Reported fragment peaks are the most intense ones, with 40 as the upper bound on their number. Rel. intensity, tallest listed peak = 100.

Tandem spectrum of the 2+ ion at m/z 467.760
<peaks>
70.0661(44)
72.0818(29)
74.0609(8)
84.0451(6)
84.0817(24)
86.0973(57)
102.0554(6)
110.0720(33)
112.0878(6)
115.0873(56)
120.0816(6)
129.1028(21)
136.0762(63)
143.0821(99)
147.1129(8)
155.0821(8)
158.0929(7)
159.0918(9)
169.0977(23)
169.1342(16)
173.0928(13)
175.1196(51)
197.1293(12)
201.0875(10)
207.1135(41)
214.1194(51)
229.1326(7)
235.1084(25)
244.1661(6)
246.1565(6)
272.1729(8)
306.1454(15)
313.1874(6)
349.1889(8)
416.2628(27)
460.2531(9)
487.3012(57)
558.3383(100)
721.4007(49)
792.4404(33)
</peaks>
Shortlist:
1) AAAYAAGLAR	0.99
Formula: C41H67N13O12
Calculated mass: 933.5032 Da
Cleavages seen: 7 of 9
Protein match: Universal stress protein family protein (SRIMR7_05175, A0ABY3YW04)
Residues: 32-41
Measured neutral mass: 933.505 Da
Peak annotations:
86.0973  imm. L/I
112.0878  imm. R-NH3
115.0873  a2+
136.0762  imm. Y
143.0821  b2+
158.0929  y1-NH3+
175.1196  y1+
207.1135  internal-AY-CO
214.1194  b3+
229.1326  y2-NH3+
235.1084  internal-AY
246.1565  y2+
306.1454  internal-AAY
313.1874  internal-AAGL
416.2628  y4+
487.3012  y5+
558.3383  y6+
721.4007  y7+
792.4404  y8+

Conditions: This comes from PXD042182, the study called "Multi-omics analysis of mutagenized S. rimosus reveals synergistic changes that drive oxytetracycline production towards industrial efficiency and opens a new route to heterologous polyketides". This one is from Streptomyces rimosus subsp. rimosus. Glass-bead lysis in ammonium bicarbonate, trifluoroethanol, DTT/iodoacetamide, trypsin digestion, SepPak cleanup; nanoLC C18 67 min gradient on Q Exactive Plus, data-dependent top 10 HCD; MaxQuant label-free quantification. Experimental condition: material: cells. Proteins were cut into peptides with trypsin. Processing: isotope clusters collapsed and converted to charge 1; other peaks left as measured.